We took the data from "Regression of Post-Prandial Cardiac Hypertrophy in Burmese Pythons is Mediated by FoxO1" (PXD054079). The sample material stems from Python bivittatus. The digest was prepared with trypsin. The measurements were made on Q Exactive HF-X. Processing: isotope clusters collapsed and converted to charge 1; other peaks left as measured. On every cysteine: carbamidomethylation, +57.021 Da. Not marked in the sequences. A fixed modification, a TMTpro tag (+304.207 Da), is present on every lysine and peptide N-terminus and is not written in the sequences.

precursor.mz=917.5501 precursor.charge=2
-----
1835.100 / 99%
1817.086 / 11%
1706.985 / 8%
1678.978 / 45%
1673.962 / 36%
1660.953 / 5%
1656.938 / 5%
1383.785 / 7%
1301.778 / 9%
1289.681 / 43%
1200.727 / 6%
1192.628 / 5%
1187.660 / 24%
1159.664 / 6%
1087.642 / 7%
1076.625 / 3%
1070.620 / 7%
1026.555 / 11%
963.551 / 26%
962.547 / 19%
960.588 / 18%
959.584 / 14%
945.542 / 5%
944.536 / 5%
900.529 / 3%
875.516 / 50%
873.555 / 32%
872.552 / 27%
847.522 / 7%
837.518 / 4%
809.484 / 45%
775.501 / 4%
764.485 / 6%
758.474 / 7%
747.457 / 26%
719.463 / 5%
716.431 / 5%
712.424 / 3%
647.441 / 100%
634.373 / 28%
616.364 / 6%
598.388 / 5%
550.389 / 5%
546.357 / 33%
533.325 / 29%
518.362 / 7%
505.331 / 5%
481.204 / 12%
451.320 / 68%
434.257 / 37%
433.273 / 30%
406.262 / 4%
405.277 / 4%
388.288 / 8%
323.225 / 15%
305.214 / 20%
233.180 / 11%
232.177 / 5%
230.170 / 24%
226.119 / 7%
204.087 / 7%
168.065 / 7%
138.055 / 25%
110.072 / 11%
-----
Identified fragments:
451.320 y1
550.389 y2
647.441 y3
775.501 y4
872.552 y5
959.584 y6
1087.642 y7
1200.727 y8
1301.778 y9
434.257 b1
533.325 b2
634.373 b3
747.457 b4
875.516 b5
962.547 b6
1187.660 b8
1383.785 b10
758.474 y4-NH3
1070.620 y7-NH3
616.364 b3-H2O
944.536 b6-H2O
406.262 a1
505.331 a2
719.463 a4
847.522 a5
1159.664 a8
226.119 internal PQ
305.214 cleaved tag
945.542 b6-H2O M+1
Interpretation: EVTLQSPQPVK
Chance of being right: 0.99
Could also be: none
Elemental formula: C70[13C]14H142N16[15N]4O24 | Calculated monoisotopic mass: 1833.0857 Da | Cleavages seen: 10 of 10 | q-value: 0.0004 | From protein: Poly(ADP-ribose) glycohydrolase-like (LOC103060812, A0A9F2R6Q2) | Observed mass: 1833.086 Da | Order not fixed by the main ion series: none